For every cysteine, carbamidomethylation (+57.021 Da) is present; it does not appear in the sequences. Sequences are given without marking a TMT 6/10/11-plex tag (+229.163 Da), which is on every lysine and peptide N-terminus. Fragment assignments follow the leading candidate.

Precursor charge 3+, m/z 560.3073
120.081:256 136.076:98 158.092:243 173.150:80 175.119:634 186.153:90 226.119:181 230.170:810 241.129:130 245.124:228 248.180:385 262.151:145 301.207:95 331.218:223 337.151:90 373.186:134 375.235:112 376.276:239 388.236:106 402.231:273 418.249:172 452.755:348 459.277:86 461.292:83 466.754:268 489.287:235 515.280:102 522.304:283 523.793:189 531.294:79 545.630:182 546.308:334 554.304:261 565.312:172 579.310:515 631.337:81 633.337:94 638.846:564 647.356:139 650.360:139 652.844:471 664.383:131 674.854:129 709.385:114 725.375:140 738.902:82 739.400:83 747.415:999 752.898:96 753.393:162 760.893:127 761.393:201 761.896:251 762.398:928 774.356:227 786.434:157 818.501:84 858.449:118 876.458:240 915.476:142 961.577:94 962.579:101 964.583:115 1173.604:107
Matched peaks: y1 +R 175.119 | y2 +S 262.151 | y3 +I 375.235 | y4 +F 522.304 | y5 +Q 650.360 | y6 +P 747.415 | y7 +Q(deam) 876.458 | y11++ 631.337 | y12++ +S 674.854 | b1 +T 331.218 | b2 +S 418.249 | b3 +A 489.287 | b4 +G 546.308 | b5 +T 647.356 | b6++ +R 402.231 | b7++ +Q(deam) 466.754 | b8++ +P 515.280 | b9++ +Q 579.310 | b10++ +F 652.844 | b11++ +I 709.385 | b12++ +S 752.898 | y1-NH3 158.092 | y2-NH3 245.124 | y5-NH3 633.337 | y7-H2O 858.449 | y10-NH3 1173.604 | b6-NH3 786.434 | b7-NH3 915.476 | a3 461.292 | prec-H2O+++ 554.304 | PQ internal 226.119 | PQF internal 373.186 | imm. F 120.081 | whole tag 230.170 | b12++ isotope 753.393
Suggested sequence: TSAGTRQ(deam)PQFISR
Assignment confidence: 99%
Next best: nothing close
Mods: deamidation on Q7 | Molecular formula: C69[13C]4H120N21[15N]O23 | Theoretical neutral mass: 1677.9001 Da | Backbone bonds with an ion: 12 of 12 | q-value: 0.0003 | Protein: Vitronectin (VTN, P04004) | Location: 325-337 | Neutral mass: 1677.900 Da | Order taken from the database: none

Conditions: The sample derives from Homo sapiens. The sample: material: lung tissue; clinical group: never-smoker lung adenocarcinoma without EGFR or ALK alteration; extract: tryptic peptides, high-pH reversed-phase fraction, global proteome; fraction: 7. Cleaved with trypsin. Setup: Q Exactive, HCD.